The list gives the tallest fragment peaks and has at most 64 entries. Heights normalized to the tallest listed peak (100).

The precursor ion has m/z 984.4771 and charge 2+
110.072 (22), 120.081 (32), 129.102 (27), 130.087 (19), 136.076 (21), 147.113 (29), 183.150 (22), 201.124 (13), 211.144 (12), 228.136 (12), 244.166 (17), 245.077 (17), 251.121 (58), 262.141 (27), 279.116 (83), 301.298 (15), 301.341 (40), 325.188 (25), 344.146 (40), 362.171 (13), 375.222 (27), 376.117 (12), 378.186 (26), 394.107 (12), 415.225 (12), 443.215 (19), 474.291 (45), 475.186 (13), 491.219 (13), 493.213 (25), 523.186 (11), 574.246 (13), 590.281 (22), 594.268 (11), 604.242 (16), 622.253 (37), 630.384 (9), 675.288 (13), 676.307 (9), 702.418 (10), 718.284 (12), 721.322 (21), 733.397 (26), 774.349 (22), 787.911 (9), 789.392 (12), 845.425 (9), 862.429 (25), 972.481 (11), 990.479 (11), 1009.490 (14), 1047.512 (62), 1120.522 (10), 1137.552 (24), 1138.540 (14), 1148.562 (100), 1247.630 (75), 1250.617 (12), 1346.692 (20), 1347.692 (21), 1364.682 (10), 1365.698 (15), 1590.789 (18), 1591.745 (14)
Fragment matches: y1 (147.11); y2 (262.14); y3 (375.22); y4 (474.29); y6 (630.38); y7 (733.40); y8 (862.43); y9 (990.48); y10 (1047.51); y11 (1148.56); y12 (1247.63); y13 (1346.69); y15 (1590.79); y16 2+ (845.43); b2 (279.12); b3 (378.19); b4 (493.21); b5 (622.25); b6 (721.32); y1-H2O (129.10); y1-NH3 (130.09); y9-H2O (972.48); b5-H2O (604.24); a2 (251.12); VT internal (201.12); DE internal (245.08); VDE internal (344.15); FVD internal (362.17); VDEV internal (443.22); imm F (120.08); y13 M+1 (1347.69)
Best candidate: MFVDEVVTGQECGVVLDK (0.99)
Mods: none
Elemental formula: C85H138N20O29S2
Precursor error: +0.8 ppm
Matched intensity: 66%
Bond coverage: 15 of 17
Observed mass: 1966.940 Da

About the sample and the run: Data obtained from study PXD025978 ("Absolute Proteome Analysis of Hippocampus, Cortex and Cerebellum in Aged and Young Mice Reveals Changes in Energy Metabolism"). Origin (species): Mus musculus. Experimental condition: strain: C57BL/10J; extract: SDS lysate, MED FASP LysC and trypsin digest. The digesting enzyme was trypsin. The measurements used Q Exactive HF as the mass spectrometer and HCD for fragmentation.